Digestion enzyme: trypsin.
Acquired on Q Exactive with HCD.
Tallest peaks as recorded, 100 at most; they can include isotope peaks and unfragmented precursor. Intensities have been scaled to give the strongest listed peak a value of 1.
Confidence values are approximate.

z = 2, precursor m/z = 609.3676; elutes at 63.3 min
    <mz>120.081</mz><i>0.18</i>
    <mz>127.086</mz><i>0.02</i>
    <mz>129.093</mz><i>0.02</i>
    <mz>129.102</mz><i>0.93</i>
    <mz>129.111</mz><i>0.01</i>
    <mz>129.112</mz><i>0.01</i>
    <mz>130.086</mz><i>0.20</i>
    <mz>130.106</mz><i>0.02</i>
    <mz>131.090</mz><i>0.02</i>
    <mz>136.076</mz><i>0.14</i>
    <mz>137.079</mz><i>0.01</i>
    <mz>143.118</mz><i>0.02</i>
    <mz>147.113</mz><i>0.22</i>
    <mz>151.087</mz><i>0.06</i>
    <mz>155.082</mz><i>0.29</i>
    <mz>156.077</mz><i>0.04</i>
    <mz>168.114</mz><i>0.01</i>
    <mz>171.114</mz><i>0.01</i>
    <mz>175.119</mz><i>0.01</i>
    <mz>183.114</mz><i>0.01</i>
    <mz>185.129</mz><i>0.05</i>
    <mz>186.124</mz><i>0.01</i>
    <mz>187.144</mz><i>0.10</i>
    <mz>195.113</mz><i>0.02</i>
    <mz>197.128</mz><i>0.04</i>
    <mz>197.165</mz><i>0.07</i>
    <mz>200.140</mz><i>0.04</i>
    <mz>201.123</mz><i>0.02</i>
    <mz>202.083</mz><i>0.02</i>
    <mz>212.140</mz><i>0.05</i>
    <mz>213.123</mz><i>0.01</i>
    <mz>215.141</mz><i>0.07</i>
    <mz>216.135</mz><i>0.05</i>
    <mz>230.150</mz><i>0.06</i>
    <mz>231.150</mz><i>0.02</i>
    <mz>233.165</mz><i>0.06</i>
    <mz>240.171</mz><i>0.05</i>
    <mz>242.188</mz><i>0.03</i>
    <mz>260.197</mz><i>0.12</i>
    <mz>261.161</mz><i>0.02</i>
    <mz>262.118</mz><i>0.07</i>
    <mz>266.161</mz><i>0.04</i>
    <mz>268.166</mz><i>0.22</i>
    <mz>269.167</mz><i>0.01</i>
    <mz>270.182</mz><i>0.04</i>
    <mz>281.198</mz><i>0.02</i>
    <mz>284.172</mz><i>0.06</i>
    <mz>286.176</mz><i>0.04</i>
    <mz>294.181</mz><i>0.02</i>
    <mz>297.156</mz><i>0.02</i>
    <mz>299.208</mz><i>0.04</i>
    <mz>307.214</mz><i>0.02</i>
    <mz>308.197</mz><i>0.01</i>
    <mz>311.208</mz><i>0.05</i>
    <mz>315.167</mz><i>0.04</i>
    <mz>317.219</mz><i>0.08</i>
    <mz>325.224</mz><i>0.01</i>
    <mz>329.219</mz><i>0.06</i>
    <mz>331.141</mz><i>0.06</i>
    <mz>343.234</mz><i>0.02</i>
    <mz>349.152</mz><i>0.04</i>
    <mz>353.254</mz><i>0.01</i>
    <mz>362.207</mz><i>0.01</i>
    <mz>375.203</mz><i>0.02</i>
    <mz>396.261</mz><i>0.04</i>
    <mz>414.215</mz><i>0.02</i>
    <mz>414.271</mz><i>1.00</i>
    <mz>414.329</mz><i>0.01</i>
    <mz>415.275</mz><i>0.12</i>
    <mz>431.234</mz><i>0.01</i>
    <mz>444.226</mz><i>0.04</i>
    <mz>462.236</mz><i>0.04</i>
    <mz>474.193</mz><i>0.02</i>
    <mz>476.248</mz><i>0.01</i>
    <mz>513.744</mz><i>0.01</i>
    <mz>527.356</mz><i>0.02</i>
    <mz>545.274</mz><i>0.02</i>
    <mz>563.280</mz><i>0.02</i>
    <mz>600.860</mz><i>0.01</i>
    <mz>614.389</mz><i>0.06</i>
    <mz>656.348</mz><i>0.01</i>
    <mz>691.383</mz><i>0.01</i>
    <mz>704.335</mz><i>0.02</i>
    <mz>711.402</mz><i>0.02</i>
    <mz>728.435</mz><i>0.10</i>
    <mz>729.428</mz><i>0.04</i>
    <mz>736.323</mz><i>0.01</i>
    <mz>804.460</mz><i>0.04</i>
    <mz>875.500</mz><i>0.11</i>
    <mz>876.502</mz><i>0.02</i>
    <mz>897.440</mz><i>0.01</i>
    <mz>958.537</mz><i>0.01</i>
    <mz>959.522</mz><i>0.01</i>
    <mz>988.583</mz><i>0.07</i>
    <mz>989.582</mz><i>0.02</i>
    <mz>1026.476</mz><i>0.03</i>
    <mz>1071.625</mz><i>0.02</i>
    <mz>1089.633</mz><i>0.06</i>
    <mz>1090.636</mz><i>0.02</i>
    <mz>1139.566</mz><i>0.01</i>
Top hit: KTLFNSLPGLK (confidence 99%)
Molecular formula: C57H96N14O15
Calculated monoisotopic mass: 1216.7180 Da
Mass error: +2.2 ppm
Matched intensity: 78%
Neutral mass: 1216.721 Da
Residues whose order the peaks leave open: none
Ions assigned: y(1) (147.113), y(2) (260.197), y(3) (317.219), y(4) (414.271), y(5) (527.356), y(6) (614.389), y(7) (728.435), y(8) (875.500), y(9) (988.583), y(10) (1089.633), b(2) (230.150), b(3) (343.234), b(6) (691.383), b(7) (804.460), b(9) (958.537), b(10) (1071.625), y(1)-H2O (129.102), y(1)-NH3 (130.086), y(2)-H2O (242.188), y(3)-H2O (299.208), y(4)-H2O (396.261), y(7)-NH3 (711.402), b(2)-H2O (212.140), b(2)-NH3 (213.123), b(3)-H2O (325.224), parent-NH3++ (600.860), internal PG-CO (127.086), internal GL-CO (143.118), internal PG (155.082), internal GL (171.114), internal SL-H2O (183.114), internal TL-CO (187.144), internal TL-H2O (197.128), internal SL (201.123), internal NS (202.083), internal TL (215.141), internal LF-CO (233.165), internal LF (261.161), internal FN (262.118), internal LPG (268.166), internal NSL-H2O (297.156), internal NSL (315.167), internal FNS-H2O (331.141), internal FNS (349.152), internal TLF (362.207), internal LFN (375.203), internal LFNS (462.236), internal TLFN (476.248), F immonium (120.081), y(1)-NH3 isotope (131.090), internal LPG isotope (269.167), y(4) isotope (415.275), y(8) isotope (876.502), y(9) isotope (989.582), y(10) isotope (1090.636)